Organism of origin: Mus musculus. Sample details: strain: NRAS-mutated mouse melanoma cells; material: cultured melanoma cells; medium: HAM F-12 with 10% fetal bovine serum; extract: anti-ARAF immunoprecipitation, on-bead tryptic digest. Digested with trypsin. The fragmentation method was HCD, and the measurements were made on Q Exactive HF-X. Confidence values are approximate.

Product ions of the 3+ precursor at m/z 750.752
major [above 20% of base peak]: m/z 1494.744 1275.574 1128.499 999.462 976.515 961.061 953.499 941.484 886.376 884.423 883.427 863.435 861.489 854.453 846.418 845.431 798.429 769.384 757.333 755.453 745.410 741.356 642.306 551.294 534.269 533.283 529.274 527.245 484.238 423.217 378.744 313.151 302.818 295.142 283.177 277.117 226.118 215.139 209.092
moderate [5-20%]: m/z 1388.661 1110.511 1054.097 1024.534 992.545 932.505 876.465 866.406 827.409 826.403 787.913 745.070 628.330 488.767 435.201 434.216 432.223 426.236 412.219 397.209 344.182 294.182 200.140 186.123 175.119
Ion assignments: 175.119 = y1; 378.744 = y6++; 755.453 = y13++; 861.489 = y15++; 529.274 = b5; 741.356 = b7; 854.453 = b8; 953.499 = b9; 1024.534 = b10; 1494.744 = b14; 745.070 = parent-NH3+++; 745.410 = parent-NH3+++ iso1
Rank 1: GLRSDPDLVAQNIDVVLNRR - fairly high, 90%
Elemental formula: C95H164N32O31
Backbone bonds with an ion: 7 of 19
Source protein: Nuclear RNA export factor 1 (Nxf1, Q99JX7)
Protein positions: 230-249
Organism: Mus musculus